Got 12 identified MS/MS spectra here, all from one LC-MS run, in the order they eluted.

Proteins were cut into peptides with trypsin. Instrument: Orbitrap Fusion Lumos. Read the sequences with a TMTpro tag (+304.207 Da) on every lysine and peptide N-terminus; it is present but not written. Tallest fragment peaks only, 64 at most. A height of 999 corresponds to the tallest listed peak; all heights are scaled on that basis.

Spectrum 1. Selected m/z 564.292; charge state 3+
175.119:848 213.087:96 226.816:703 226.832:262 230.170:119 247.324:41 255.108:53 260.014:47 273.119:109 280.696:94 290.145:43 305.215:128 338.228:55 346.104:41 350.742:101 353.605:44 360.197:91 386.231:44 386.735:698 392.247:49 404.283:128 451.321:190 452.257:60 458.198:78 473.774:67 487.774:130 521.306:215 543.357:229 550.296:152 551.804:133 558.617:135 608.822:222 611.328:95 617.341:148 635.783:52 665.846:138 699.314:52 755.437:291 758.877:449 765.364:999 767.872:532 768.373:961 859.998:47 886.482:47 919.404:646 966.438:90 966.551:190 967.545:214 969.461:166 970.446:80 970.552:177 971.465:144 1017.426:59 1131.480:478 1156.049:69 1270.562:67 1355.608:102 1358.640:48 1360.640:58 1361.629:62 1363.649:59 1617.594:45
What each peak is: y1 = 175.12, y2 = 290.15, y8 = 919.40, y10 = 1131.48, b1 = 404.28, b2 2+ = 280.70, b4 2+ = 386.74, b5 2+ = 452.26, b6 2+ = 487.77, b7 2+ = 551.80, b8 2+ = 608.82, b9 2+ = 665.85, b11 2+ = 758.88, y2-NH3 = 273.12, y4-NH3 = 458.20, y6-H2O = 699.31, y11-NH3 = 1270.56, y11-NH3 2+ = 635.78, b2-NH3 = 543.36, b4-NH3 = 755.44, b5-NH3 = 886.48, parent-NH3 3+ = 558.62, internal PD = 213.09, intact tag = 305.22
Call: VRPDMAQNNADR, probability 99%
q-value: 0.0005

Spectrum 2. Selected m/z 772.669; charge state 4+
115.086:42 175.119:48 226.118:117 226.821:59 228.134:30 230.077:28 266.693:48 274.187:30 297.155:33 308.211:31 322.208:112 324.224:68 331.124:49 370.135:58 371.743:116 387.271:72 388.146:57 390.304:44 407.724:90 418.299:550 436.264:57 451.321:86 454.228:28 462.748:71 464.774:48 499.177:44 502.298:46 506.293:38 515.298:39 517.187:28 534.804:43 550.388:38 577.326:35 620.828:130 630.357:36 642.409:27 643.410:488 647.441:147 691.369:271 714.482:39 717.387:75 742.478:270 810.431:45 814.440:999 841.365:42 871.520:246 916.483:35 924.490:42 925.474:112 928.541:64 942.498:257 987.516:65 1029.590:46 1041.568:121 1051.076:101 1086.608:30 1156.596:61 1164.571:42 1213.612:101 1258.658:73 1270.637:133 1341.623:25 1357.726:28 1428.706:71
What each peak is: y1 = 451.32, y2 = 550.39, y3 = 647.44, y3 2+ = 324.22, y12 2+ = 810.43, y17 2+ = 1051.08, b3 = 577.33, b4 = 691.37, b6 = 916.48, b7 = 987.52, b20 2+ = 1164.57, b2-H2O = 502.30
Call: NTGNPQAPGTLIGASRDEDELPVK, probability 90%
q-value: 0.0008

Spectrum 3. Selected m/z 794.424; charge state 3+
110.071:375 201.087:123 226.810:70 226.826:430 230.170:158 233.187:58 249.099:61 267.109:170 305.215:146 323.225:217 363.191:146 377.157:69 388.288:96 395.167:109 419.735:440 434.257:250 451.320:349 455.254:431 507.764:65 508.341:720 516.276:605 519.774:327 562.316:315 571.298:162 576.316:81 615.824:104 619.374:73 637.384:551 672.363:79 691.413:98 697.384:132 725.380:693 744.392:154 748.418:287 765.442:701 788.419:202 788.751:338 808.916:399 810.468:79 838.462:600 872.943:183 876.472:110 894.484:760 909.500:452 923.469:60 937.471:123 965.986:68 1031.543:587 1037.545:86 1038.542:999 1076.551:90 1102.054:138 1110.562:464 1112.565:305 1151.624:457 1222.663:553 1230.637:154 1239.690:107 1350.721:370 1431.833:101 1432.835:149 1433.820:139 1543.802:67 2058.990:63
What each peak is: y1 = 451.32, y2 = 508.34, y3 = 637.38, y4 = 765.44, y5 = 894.48, y6 = 1031.54, y6 2+ = 516.28, y8 = 1230.64, y8 2+ = 615.82, y9 2+ = 672.36, y11 = 1543.80, b1 = 434.26, b2 = 562.32, b3 = 725.38, b4 = 838.46, b5 = 909.50, b6 = 1038.54, b7 = 1151.62, b8 = 1222.66, b9 = 1350.72, b10 2+ = 744.39, b11 2+ = 808.92, b12 2+ = 872.94, b13 2+ = 937.47, y3-H2O = 619.37, y4-NH3 = 748.42, y5-H2O = 876.47, y6-NH3 2+ = 507.76, y7-H2O 2+ = 571.30, a3 = 697.38, a4 = 810.47, parent-H2O 3+ = 788.42, parent-NH3 3+ = 788.75, internal AE = 201.09, internal HE-H2O = 249.10, internal HE = 267.11, internal QHE-H2O = 377.16, internal QHE = 395.17, immonium H = 110.07, intact tag = 305.22
Call: EQYLAELAQHEQEGK, probability 99%
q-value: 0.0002

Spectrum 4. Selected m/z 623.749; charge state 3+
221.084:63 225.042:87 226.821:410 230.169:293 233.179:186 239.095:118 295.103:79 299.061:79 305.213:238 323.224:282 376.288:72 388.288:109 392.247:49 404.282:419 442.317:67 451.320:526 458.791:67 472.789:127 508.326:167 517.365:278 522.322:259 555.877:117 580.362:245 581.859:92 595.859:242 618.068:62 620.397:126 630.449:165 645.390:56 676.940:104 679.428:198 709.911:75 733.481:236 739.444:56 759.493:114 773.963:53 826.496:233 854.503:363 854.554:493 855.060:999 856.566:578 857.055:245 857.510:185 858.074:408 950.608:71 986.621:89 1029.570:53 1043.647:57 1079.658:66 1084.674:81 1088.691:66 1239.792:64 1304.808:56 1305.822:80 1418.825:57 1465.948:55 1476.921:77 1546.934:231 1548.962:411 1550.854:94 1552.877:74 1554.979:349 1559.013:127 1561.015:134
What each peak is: y1 = 451.32, y2 2+ = 442.32, y4 2+ = 555.88, y5 = 1239.79, y5 2+ = 620.40, y6 2+ = 676.94, y7 = 1465.95, y7 2+ = 733.48, b1 = 404.28, b2 = 517.37, b3 = 630.45, b4 = 759.49, b6 = 986.62, a1 = 376.29, parent-NH3 3+ = 618.07, intact tag = 305.21
Call: VLIENLKK, probability 99%
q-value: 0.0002

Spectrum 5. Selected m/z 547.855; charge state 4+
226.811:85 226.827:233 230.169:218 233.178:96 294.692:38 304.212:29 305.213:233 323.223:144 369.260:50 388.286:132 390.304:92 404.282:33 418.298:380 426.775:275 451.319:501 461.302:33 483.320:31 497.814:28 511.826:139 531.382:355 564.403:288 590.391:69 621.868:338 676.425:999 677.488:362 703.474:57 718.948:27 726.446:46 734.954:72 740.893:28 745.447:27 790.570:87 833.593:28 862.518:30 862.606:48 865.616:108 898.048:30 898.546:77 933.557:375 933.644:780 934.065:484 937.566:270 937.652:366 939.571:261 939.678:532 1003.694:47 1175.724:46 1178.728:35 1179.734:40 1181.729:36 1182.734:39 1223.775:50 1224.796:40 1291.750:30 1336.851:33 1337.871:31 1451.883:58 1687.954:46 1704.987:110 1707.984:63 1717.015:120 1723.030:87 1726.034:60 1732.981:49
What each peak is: y2 2+ = 304.21, y4 = 833.59, y6 = 1003.69, y8 = 1223.78, y9 = 1336.85, y10 = 1451.88, y10 2+ = 726.45, b1 2+ = 369.26, b2 2+ = 426.78, b3 2+ = 483.32, b4 2+ = 511.83, b6 2+ = 621.87, b8 2+ = 734.95, y2-NH3 = 590.39, y3-NH3 = 703.47, intact tag = 305.21
Call: KDLGYGLLLKR, probability 90%
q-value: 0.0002

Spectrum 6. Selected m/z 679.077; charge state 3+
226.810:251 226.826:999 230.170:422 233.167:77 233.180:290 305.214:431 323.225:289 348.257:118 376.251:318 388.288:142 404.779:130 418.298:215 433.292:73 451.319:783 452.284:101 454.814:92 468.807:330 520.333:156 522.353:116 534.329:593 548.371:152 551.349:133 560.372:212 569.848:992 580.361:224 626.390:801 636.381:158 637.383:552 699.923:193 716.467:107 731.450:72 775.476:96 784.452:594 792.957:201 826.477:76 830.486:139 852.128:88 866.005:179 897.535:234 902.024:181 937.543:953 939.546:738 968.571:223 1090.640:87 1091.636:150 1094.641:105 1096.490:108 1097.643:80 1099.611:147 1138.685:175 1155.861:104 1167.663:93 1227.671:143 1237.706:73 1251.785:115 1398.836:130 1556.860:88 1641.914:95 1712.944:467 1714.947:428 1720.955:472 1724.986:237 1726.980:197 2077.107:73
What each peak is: y1 = 451.32, y2 = 580.36, y3 = 637.38, y4 = 784.45, y5 = 897.54, y6 = 968.57, y7 = 1099.61, y9 = 1227.67, y10 2+ = 830.49, b1 = 376.25, b2 2+ = 404.78, b3 2+ = 433.29, b4 2+ = 468.81, b5 2+ = 534.33, b6 = 1138.69, b6 2+ = 569.85, b7 2+ = 626.39, b8 = 1398.84, b8 2+ = 699.92, b10 2+ = 792.96, a1 = 348.26, intact tag = 305.21
Call: AKGAMALFGEK, probability 99%
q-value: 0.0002
Taxon: Bdellovibrio bacteriovorus

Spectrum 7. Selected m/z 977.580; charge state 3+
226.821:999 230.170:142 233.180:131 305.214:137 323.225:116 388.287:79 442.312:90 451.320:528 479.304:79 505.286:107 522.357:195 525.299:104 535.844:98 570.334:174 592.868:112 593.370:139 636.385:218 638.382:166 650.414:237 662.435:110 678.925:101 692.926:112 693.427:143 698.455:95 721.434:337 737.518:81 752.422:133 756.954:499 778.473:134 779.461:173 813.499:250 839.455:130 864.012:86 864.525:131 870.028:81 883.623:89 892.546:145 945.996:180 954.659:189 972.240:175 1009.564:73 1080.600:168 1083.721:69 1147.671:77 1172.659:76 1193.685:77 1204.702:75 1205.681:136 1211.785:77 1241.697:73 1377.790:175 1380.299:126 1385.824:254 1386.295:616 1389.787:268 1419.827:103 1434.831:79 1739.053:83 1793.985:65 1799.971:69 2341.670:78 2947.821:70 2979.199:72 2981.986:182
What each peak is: y1 = 451.32, y2 = 522.36, y3 = 650.41, y4 = 778.47, y8 = 1147.67, y9 = 1204.70, b1 = 737.52, b3 2+ = 479.30, b4 2+ = 535.84, b5 2+ = 592.87, b6 2+ = 636.39, b7 2+ = 692.93, b8 2+ = 721.43, b9 2+ = 756.95, b10 2+ = 813.50, b11 2+ = 864.01, intact tag = 305.21, b5 2+ iso1 = 593.37, b7 2+ iso1 = 693.43
Call: KGYINSLGALTGGQALQQAK, probability 99%
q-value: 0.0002

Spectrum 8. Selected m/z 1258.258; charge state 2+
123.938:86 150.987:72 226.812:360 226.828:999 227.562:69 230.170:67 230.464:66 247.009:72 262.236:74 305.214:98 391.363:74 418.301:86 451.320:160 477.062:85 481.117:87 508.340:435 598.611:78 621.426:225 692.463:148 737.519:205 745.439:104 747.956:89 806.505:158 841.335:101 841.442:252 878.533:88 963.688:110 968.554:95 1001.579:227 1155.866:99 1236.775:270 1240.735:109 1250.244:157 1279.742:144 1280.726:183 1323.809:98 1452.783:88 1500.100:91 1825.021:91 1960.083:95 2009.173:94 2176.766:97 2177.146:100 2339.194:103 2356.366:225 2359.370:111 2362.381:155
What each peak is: y1 = 451.32, y2 = 508.34, y3 = 621.43, y4 = 692.46, y5 = 806.51, y10 = 1279.74, b1 = 737.52, b3 = 963.69, b6 = 1236.78, b7 = 1323.81, intact tag = 305.21
Call: KLLTGDSPFAANALGK, probability 99%
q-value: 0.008

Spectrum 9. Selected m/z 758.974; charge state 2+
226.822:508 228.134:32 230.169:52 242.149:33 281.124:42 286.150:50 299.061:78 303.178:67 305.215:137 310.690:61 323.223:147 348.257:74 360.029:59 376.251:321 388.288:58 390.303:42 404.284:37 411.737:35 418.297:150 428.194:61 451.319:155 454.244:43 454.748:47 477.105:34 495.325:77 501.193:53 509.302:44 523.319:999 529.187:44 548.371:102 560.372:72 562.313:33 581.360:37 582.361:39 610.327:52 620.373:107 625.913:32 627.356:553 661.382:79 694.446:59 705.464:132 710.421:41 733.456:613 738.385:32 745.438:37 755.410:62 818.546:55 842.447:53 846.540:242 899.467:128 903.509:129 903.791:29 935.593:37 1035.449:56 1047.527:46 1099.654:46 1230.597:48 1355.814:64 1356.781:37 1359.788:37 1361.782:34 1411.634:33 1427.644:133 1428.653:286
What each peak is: y1 = 451.32, y2 = 582.36, y3 = 710.42, y6 = 1099.65, b1 = 418.30, b2 = 581.36, b3 = 694.45, b5 = 935.59, a1 = 390.30, intact tag = 305.22
Call: IYLLQMK, probability 90%
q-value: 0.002

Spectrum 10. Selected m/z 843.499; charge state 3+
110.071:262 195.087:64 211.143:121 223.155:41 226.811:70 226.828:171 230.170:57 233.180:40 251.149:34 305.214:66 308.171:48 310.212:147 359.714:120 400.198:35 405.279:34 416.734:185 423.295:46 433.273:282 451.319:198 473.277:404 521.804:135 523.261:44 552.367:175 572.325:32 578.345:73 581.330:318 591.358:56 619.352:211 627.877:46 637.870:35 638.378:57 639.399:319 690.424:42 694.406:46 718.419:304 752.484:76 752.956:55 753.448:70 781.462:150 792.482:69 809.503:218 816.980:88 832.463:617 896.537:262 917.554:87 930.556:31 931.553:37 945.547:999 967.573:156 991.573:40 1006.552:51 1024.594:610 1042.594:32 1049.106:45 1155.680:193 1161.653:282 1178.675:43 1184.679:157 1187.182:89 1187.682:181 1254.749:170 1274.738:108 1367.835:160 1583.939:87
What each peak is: y1 = 451.32, y2 = 552.37, y3 = 639.40, y4 = 752.48, y5 = 809.50, y6 = 896.54, y7 = 967.57, y8 = 1024.59, y9 = 1161.65, y9 2+ = 581.33, y10 = 1274.74, y10 2+ = 637.87, y13 = 1583.94, y13 2+ = 792.48, b1 = 433.27, b2 = 619.35, b3 = 718.42, b4 = 832.46, b5 = 945.55, b6 = 1042.59, b7 = 1155.68, b8 = 1254.75, b9 = 1367.84, b10 2+ = 752.96, b11 2+ = 781.46, b12 2+ = 816.98, y9-H2O 2+ = 572.33, a1 = 405.28, a2 = 591.36, a3 = 690.42, a5 = 917.55, internal HG = 195.09, internal LP = 211.14, internal LH-CO = 223.16, internal LH = 251.15, internal LHG = 308.17, internal PLV = 310.21, internal WVN = 400.20, internal LPLV = 423.30, immonium H = 110.07, intact tag = 305.21
Call: QWVNLPLVLHGASGLSTK, probability 99%
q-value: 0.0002

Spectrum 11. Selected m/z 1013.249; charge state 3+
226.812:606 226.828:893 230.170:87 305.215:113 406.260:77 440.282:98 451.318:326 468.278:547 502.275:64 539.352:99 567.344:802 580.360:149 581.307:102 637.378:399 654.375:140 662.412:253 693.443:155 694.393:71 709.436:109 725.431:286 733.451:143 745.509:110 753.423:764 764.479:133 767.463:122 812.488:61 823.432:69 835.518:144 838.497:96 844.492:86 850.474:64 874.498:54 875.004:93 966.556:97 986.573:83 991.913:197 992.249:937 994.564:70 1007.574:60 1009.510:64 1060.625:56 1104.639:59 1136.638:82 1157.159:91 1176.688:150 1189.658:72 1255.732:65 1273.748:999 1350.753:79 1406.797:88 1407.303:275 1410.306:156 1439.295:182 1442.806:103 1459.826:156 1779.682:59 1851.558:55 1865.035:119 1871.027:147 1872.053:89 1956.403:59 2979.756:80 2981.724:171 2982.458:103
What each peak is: y1 = 451.32, y3 = 662.41, y4 = 733.45, y12 2+ = 844.49, b1 = 406.26, b3 = 654.38, b4 = 767.46, b5 = 838.50, b10 = 1350.75, b13 2+ = 874.50, y12-CH4SO 2+ = 812.49, parent-CH4SO 3+ = 991.91, parent-NH3 3+ = 1007.57, intact tag = 305.22, b13 2+ iso1 = 875.00
Call: TFTIANVIADLQRPTM[+15.9949]VLAPNK, probability 90%
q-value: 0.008
Apparently also in the isolation window: YVWPPLMAAIEK, 2+, precursor 1013.59. Ions: b2 = 567.34, y2 = 580.36, y3 = 693.44, b3 = 753.42, y4 = 764.48, y5 = 835.52, b4 = 850.47, y6 = 966.56, y8 = 1176.69, y9 = 1273.75, y10 = 1459.83

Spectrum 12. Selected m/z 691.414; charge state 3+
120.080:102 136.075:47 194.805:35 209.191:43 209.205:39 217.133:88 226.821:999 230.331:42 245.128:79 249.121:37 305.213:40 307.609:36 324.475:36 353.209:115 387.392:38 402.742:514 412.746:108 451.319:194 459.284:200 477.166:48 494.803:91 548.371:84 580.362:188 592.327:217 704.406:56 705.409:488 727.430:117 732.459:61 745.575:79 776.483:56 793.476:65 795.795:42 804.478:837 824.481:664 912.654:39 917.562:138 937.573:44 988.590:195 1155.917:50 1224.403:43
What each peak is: y1 = 451.32, y2 = 580.36, y3 = 727.43, y4 = 824.48, y4 2+ = 412.75, y5 = 937.57, b3 = 592.33, b4 = 705.41, b5 = 804.48, b6 = 917.56, b7 = 988.59, b2-H2O = 459.28, a5 = 776.48, internal PF-CO = 217.13, internal PF = 245.13, immonium F = 120.08, intact tag = 305.21
Call: ATDLVLAFLPFEK, probability 99%
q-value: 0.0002